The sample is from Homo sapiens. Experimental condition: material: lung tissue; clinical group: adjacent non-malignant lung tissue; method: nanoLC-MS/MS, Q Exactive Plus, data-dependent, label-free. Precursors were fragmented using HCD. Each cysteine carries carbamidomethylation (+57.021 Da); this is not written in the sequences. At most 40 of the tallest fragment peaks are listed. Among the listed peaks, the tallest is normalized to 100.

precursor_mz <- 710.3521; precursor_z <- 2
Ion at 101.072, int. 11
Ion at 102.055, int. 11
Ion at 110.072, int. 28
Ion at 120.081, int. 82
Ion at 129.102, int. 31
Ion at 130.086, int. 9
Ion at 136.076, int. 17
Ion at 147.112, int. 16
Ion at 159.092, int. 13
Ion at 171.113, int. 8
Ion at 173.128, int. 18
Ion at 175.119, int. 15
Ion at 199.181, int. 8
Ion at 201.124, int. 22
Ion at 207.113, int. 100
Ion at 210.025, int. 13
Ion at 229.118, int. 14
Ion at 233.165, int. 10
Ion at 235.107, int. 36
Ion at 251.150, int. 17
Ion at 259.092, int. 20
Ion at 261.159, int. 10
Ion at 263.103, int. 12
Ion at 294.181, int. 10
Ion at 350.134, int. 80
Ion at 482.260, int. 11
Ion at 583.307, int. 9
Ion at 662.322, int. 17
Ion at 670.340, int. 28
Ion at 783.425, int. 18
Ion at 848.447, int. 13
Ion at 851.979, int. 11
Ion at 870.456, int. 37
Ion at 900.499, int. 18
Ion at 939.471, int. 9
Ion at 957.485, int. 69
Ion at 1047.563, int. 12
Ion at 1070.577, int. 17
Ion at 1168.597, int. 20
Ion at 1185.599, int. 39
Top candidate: SFN[Deamidated]LSSLSTSTFK (0.99)
Mods: deamidation on N3 | Chemical formula: C63H98N14O23 | Monoisotopic mass: 1418.6929 Da | Mass error: -2.3 ppm | Source protein: Cation-independent mannose-6-phosphate receptor (IGF2R, P11717) | Position in protein: 1814-1826
Explained peaks:
120.08	imm(F)
129.10	y1-H2O
130.09	y1-NH3
147.11	y1
173.13	int LS-CO
201.12	int LS
207.11	a2
229.12	int N[Deamidated]L
235.11	b2
263.10	int FN[Deamidated]
294.18	y2
350.13	b3
482.26	y4
583.31	y5
670.34	y6
783.43	y7
870.46	y8
939.47	y9-H2O
957.49	y9
1070.58	y10
1185.60	y11